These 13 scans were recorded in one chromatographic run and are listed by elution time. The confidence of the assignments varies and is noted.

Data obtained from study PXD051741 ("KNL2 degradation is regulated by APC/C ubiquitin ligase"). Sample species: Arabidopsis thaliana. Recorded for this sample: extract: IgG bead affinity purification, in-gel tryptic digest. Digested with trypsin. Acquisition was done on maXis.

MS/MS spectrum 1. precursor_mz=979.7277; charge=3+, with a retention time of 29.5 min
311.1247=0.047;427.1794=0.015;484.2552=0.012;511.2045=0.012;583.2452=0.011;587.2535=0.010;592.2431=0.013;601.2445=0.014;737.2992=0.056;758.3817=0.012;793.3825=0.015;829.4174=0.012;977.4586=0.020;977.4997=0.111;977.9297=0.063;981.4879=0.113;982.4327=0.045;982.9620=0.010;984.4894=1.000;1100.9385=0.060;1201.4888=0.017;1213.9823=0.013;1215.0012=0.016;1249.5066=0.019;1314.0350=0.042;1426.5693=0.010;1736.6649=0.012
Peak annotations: 311.1247 y2, 511.2045 y4, 737.2992 y6, 1736.6649 y18, 1201.4888 b14, 601.2445 b14 2+, 1100.9385 b26 2+, 1213.9823 b28 2+, 1249.5066 b29 2+, 1314.0350 b30 2+, 592.2431 b14-H2O 2+
Peptide candidates:
1) IGEHM[+15.9949]SGGSGGGSAPGGGSEGGSDQAPEAEYE: tentative, 60%

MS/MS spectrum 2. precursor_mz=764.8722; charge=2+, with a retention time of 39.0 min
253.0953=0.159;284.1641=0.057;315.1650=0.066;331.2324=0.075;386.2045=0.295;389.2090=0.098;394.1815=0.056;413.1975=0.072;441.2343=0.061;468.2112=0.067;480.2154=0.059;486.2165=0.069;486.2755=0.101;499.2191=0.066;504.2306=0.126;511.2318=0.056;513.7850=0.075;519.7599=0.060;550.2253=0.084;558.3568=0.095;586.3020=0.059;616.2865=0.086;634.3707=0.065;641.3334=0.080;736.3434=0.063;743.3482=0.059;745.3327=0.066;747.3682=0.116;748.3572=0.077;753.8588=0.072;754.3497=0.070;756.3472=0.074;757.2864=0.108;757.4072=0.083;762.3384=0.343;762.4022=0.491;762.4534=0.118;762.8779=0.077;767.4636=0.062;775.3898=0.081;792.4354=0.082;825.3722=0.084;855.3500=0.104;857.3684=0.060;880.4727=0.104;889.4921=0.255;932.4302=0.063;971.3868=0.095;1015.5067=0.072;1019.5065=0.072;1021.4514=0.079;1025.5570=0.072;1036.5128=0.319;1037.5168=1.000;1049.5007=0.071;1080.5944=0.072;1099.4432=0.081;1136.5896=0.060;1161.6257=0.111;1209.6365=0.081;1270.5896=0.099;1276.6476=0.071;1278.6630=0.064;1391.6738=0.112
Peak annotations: 331.2324 y3, 558.3568 y5, 1161.6257 y11, 1276.6476 y12, 1391.6738 y13, 253.0953 b2, 757.2864 b7, 971.3868 b9, 1099.4432 b10, 550.2253 b10 2+, 756.3472 prec-NH3 2+
Peptide candidates:
1) HDN[+0.9840]GGFQVDQVALK: fairly confident, 85%
Monoisotopic mass: 1527.7318 Da
Backbone bonds with an ion: 7 of 13
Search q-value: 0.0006
Residues whose order the peaks leave open: G4-Q7, V8-D9, A12-K14

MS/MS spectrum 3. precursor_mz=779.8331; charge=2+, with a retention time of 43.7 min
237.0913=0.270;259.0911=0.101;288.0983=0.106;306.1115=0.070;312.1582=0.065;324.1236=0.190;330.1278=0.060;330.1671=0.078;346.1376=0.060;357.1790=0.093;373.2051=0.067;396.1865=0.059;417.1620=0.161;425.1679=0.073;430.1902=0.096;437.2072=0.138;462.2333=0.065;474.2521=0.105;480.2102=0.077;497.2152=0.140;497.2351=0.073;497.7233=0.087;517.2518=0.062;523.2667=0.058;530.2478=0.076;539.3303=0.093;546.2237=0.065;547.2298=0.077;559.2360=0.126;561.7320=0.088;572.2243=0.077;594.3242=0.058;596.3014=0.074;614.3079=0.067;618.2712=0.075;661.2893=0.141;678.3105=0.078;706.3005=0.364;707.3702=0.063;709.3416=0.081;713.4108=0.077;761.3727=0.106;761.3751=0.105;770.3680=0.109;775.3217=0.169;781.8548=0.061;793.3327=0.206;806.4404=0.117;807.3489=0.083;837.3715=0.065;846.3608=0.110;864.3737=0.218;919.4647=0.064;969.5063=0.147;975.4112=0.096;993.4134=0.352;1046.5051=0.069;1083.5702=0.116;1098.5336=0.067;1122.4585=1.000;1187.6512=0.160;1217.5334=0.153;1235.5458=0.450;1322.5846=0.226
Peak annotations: 237.0913 y2, 324.1236 y3, 437.2072 y4, 430.1902 b4, 559.2360 b5, 706.3005 b6, 793.3327 b7, 864.3737 b8, 993.4134 b9, 497.2152 b9 2+, 1122.4585 b10, 561.7320 b10 2+, 1235.5458 b11, 618.2712 b11 2+, 1322.5846 b12, 306.1115 y3-H2O, 775.3217 b7-H2O, 846.3608 b8-H2O, 975.4112 b9-H2O, 1217.5334 b11-H2O, 678.3105 a6, 259.0911 int(EE), 312.1582 int(EIS-H2O), 330.1278 int(AEE), 330.1671 int(EIS), 417.1620 int(SAEE)
Peptide candidates:
1) GEDKEFSAEEISSM: confident, 99%
Monoisotopic mass: 1557.6505 Da
Backbone bonds with an ion: 9 of 13
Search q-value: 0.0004
Residues whose order the peaks leave open: G1-K4, S13-M14

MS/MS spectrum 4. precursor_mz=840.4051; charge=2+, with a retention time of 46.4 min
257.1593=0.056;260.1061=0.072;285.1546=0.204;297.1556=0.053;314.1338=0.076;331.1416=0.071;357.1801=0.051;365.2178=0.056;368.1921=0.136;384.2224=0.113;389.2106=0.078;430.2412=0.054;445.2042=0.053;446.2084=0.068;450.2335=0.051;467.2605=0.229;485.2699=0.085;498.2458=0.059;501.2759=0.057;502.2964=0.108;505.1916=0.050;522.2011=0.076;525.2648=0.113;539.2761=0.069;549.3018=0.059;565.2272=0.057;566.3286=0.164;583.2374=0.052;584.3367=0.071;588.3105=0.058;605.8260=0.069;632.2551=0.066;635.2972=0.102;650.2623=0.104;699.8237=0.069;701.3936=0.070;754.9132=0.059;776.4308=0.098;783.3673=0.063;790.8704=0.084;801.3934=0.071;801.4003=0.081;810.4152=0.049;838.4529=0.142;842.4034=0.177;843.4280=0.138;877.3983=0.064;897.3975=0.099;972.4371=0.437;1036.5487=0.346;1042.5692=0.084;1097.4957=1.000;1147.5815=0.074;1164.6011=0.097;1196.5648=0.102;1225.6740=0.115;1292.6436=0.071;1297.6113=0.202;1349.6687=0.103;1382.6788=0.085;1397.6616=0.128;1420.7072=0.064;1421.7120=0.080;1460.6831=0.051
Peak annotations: 389.2106 y3, 502.2964 y4, 1292.6436 y11, 1349.6687 y12, 1420.7072 y13, 790.8704 y14 2+, 260.1061 b2, 331.1416 b3, 257.1593 y2-H2O, 485.2699 y4-NH3, 1421.7120 y13 isotope
Peptide candidates:
1) VC[+57.0215]AGN[+0.9840]DNSFVILNQK: tentative, 40%
2) VC[+57.0215]AGNDN[+0.9840]SFVILNQK: tentative, 40%

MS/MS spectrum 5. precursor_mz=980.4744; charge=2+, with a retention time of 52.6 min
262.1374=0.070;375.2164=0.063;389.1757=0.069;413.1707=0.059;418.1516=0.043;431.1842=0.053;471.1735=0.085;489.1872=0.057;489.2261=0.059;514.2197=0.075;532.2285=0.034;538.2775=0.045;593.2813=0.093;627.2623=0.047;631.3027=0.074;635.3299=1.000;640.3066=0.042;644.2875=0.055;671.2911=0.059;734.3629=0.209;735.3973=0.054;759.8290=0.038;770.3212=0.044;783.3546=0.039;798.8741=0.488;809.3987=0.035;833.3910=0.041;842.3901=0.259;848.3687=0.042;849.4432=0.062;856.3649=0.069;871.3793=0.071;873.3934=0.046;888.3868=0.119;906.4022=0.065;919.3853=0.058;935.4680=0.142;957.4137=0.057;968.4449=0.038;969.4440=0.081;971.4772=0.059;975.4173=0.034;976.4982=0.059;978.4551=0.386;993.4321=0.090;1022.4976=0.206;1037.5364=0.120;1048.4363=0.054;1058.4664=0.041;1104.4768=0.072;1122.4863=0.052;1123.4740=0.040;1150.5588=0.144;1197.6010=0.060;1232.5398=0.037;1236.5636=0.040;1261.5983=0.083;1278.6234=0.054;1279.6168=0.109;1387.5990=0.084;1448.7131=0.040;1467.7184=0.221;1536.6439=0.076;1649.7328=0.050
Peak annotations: 856.3649 y9, 957.4137 y10, 1104.4768 y11, 1232.5398 y12, 798.8741 y16 2+, 842.3901 y17 2+, 627.2623 y6-H2O, 833.3910 y17-H2O 2+
Peptide candidates:
1) YISPGPIQFTGPGSDSLSH: fairly confident, 85%
Monoisotopic mass: 1958.9374 Da
Backbone bonds with an ion: 6 of 18
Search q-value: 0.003
Residues whose order the peaks leave open: Y1-I2, P4-I7, G11-H19

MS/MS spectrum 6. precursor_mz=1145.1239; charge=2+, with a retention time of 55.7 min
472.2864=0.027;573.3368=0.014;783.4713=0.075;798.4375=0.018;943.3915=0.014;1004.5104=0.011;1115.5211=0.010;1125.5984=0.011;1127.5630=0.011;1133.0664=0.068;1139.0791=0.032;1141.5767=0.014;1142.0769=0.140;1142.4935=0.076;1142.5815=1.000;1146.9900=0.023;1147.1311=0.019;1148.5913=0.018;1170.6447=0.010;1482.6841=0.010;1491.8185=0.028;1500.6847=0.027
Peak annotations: 1491.8185 y14, 798.4375 b7
Peptide candidates:
1) LLSIEQNPPIN[+0.9840]EVVQSGVVPR: tentative, 40%
2) LLSIEQNPPINEVVQ[+0.9840]SGVVPR: doubtful, 5%

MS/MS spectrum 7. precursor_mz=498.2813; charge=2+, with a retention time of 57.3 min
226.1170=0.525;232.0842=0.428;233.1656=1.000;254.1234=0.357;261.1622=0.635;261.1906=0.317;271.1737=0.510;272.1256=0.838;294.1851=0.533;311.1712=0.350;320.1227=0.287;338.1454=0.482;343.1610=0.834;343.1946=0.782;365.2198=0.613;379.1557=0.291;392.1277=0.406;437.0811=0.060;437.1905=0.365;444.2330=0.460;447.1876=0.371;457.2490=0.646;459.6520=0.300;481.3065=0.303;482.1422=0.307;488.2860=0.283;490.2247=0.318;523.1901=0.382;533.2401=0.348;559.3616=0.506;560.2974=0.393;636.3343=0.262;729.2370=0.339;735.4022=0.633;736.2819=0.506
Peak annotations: 294.1851 y2, 365.2198 y3, 636.3343 y6, 735.4022 y7, 261.1622 b2, 457.2490 b4-H2O, 233.1656 a2, 272.1256 int(VDG), 343.1610 int(DGVA)
Peptide candidates:
1) FLVDGVAFK: confident, 98%
Monoisotopic mass: 994.5488 Da
Backbone bonds with an ion: 4 of 8
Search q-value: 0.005
Residues whose order the peaks leave open: F1-L2, D4-V6, F8-K9

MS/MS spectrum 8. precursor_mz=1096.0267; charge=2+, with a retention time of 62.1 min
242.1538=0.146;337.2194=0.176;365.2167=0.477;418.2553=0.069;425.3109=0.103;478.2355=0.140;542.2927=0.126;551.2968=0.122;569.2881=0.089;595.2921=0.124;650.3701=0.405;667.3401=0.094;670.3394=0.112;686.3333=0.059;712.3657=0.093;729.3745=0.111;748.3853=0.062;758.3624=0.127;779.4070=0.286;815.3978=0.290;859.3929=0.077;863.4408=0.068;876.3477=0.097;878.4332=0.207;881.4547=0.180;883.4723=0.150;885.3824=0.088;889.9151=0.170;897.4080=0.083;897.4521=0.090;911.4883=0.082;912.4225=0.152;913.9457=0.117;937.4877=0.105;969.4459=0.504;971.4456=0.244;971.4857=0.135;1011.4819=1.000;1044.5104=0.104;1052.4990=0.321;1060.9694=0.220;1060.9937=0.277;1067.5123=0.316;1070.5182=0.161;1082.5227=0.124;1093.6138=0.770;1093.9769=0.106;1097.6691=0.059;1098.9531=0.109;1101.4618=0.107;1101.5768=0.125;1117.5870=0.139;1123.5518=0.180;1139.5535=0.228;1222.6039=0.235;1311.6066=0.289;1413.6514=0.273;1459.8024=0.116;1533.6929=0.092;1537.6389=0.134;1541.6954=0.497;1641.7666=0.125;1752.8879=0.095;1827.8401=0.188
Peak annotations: 667.3401 y5, 912.4225 y7, 969.4459 y8, 1139.5535 y10, 1311.6066 y12, 1541.6954 y14, 365.2167 b4, 551.2968 b5, 650.3701 b6, 779.4070 b7, 937.4877 b9, 1052.4990 b10, 1123.5518 b11, 1222.6039 b12, 712.3657 int(PVWVET)
Peptide candidates:
1) PAPVWVETGDAVGNMYSELR: confident, 99%
Monoisotopic mass: 2190.0416 Da
Backbone bonds with an ion: 11 of 19
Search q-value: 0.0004
Residues whose order the peaks leave open: P1-V4, N14-M15, Y16-R20

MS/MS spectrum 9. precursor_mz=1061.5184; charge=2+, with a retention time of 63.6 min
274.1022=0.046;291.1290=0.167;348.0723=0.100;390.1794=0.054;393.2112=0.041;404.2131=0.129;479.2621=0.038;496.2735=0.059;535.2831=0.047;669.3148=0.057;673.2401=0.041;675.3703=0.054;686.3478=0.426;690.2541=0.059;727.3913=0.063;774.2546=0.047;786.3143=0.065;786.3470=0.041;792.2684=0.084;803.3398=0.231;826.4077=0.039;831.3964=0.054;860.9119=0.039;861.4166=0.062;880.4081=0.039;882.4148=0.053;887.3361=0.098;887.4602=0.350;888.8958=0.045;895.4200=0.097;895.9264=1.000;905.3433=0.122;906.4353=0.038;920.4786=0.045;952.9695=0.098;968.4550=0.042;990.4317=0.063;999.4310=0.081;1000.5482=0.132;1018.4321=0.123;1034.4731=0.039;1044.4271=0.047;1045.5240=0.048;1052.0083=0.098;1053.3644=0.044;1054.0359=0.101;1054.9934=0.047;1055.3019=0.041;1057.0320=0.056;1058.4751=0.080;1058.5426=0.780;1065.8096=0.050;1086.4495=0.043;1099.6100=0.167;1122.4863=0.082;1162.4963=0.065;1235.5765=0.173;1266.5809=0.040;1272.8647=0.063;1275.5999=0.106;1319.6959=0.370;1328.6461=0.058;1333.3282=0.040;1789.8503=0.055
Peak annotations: 390.1794 y3, 887.4602 y8, 1000.5482 y9, 1099.6100 y10, 1319.6959 y12, 690.2541 b6, 803.3398 b7, 1122.4863 b10, 1235.5765 b11, 786.3143 b7-NH3
Peptide candidates:
1) SEETENIGYVIPTTVVSHF: fairly confident, 90%
Monoisotopic mass: 2121.0266 Da
Backbone bonds with an ion: 6 of 18
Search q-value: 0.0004
Residues whose order the peaks leave open: S1-N6, G8-Y9, P12-V16, S17-F19

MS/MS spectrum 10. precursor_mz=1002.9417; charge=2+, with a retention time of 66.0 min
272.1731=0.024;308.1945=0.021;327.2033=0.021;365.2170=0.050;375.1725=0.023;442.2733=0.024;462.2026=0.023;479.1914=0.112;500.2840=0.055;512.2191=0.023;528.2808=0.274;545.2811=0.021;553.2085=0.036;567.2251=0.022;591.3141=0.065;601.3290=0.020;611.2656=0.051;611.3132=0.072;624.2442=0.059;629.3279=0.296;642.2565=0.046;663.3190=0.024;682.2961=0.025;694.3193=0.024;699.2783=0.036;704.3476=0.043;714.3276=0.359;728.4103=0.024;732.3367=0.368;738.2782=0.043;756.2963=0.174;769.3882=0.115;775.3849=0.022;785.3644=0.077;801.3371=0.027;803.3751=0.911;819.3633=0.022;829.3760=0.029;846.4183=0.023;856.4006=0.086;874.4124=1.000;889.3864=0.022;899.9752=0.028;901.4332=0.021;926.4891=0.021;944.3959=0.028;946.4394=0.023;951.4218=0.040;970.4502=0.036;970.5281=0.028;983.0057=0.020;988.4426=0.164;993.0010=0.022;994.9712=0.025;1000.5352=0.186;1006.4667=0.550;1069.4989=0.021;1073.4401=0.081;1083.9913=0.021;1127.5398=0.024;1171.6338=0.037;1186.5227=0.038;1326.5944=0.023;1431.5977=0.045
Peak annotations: 611.2656 y5, 682.2961 y6, 829.3760 y7, 944.3959 y8, 1073.4401 y9, 1186.5227 y10, 375.1725 b4, 462.2026 b5, 819.3633 b8, 801.3371 b8-H2O
Peptide candidates:
1) VGMSSIDELEDFAM[+15.9949]GTMR: tentative, 60%
2) VGMSSIDELEDFAMGTM[+15.9949]R: doubtful, 25%

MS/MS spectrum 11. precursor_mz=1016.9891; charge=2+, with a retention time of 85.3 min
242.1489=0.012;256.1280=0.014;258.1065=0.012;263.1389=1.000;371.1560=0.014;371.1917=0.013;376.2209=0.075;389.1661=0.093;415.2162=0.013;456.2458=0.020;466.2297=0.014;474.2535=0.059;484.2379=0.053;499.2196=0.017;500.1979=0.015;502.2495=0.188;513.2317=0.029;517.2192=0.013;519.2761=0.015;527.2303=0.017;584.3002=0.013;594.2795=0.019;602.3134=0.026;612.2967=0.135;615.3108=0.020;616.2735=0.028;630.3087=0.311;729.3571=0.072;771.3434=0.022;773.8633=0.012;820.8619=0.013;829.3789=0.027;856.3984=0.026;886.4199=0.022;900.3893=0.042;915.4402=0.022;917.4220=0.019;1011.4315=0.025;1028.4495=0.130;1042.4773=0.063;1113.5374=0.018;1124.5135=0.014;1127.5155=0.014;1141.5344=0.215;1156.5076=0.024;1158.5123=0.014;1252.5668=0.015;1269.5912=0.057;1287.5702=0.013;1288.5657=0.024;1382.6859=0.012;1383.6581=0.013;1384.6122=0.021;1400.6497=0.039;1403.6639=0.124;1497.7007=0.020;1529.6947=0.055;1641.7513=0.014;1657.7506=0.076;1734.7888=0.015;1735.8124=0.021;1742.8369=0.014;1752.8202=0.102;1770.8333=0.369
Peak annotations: 263.1389 y2, 376.2209 y3, 1403.6639 y11, 389.1661 b4, 502.2495 b5, 630.3087 b6, 856.3984 b8, 1042.4773 b9, 1287.5702 b11, 1400.6497 b12, 1529.6947 b13, 1657.7506 b14, 1770.8333 b15, 615.3108 y5-H2O, 256.1280 b3-H2O, 371.1560 b4-H2O, 484.2379 b5-H2O, 612.2967 b6-H2O, 1752.8202 b15-H2O, 474.2535 a5, 602.3134 a6, 1742.8369 a15, 242.1489 int(IQ), 258.1065 int(EQ), 371.1917 int(LEQ), 415.2162 int(SVDI), 456.2458 int(VDIQ), 771.3434 int(PEWNML)
Peptide candidates:
1) SSVDIQPEWNMLEQIPF: confident, 99%
Monoisotopic mass: 2031.9612 Da
Backbone bonds with an ion: 10 of 16
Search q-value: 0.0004
Residues whose order the peaks leave open: S1-D4, P7-E8, N10-M11, P16-F17

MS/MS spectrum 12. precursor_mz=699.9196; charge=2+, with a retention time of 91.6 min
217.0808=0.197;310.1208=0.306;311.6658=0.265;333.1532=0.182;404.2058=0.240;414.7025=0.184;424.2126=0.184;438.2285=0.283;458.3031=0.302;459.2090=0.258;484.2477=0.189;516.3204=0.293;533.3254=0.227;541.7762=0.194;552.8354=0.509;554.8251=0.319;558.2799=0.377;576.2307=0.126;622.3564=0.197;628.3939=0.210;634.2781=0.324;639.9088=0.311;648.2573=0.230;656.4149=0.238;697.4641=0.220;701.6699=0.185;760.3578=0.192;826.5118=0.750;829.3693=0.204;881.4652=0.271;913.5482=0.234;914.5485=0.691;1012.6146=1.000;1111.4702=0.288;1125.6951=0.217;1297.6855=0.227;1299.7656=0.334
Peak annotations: 656.4149 y6, 826.5118 y8, 913.5482 y9, 1012.6146 y10, 1125.6951 y11, 1299.7656 y13
Peptide candidates:
1) VSSLVSGLLTIGPR: fairly confident, 90%
Monoisotopic mass: 1397.8242 Da
Backbone bonds with an ion: 6 of 13
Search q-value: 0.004
Residues whose order the peaks leave open: G7-L8, L9-R14

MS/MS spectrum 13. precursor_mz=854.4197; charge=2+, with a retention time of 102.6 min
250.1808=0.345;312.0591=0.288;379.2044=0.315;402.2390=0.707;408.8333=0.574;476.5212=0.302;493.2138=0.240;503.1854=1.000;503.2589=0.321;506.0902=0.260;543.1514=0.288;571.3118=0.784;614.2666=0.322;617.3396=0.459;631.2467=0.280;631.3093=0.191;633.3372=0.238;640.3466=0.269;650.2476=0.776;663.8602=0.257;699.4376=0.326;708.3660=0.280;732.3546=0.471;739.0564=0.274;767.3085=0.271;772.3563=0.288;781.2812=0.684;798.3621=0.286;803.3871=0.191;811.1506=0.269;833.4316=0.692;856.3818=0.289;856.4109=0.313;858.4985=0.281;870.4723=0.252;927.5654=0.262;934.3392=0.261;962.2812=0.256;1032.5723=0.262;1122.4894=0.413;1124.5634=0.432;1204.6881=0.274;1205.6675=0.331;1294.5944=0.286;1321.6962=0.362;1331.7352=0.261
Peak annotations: 402.2390 y4, 699.4376 y7, 927.5654 y9, 1205.6675 y11, 503.1854 b4, 650.2476 b5, 781.2812 b6, 1122.4894 b9, 493.2138 int(MVDF)
Peptide candidates:
1) [+42.0106]-DMVDFMDLLLAPASK: tentative, 40%